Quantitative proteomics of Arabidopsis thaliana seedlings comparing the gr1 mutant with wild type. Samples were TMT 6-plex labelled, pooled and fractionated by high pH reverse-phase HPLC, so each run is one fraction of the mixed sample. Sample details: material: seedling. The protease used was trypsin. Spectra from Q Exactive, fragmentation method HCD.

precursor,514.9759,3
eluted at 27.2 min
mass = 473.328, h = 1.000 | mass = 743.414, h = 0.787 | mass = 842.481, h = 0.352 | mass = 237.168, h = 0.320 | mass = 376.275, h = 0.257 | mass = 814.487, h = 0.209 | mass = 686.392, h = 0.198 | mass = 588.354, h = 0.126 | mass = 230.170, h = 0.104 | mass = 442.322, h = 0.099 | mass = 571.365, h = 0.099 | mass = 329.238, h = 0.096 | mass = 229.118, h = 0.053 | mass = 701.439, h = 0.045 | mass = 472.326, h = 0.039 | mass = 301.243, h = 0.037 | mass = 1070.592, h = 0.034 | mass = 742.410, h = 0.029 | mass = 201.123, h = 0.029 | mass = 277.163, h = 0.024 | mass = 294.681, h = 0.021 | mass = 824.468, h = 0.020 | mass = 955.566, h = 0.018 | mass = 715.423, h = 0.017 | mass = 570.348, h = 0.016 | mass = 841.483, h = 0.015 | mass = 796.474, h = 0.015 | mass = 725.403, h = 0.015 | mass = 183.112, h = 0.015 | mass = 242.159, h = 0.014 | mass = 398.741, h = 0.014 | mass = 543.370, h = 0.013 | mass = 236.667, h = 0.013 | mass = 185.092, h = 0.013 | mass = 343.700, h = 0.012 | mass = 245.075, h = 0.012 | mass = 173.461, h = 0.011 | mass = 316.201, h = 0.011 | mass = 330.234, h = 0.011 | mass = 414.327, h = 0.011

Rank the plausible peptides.
- [TMT6plex]-VLEDGVLDPK[TMT6plex] (99%)

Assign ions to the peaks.
internal-LD-CO = 201.123, internal-LD = 229.118, tag ion = 230.170, y(2)++ = 237.168, internal-ED = 245.075, y(3)++ = 294.681, a(1) = 301.243, b(1) = 329.238, y(1) = 376.275, a(2) = 414.327, b(2) = 442.322, y(2) = 473.328, a(3) = 543.370, y(3)-H2O = 570.348, b(3) = 571.365, y(3) = 588.354, b(4) = 686.392, y(4) = 701.439, a(5) = 715.423, b(5)-H2O = 725.403, b(5) = 743.414, a(6) = 814.487, b(6)-H2O = 824.468, b(6) = 842.481, b(7) = 955.566, b(8) = 1070.592

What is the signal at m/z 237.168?
The annotation at m/z 237.168 is y(2)++, which stands for the last 2 residues (PK), charge 2+.

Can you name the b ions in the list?
b1, b2, b3, b4, b5, b6, b7 and b8.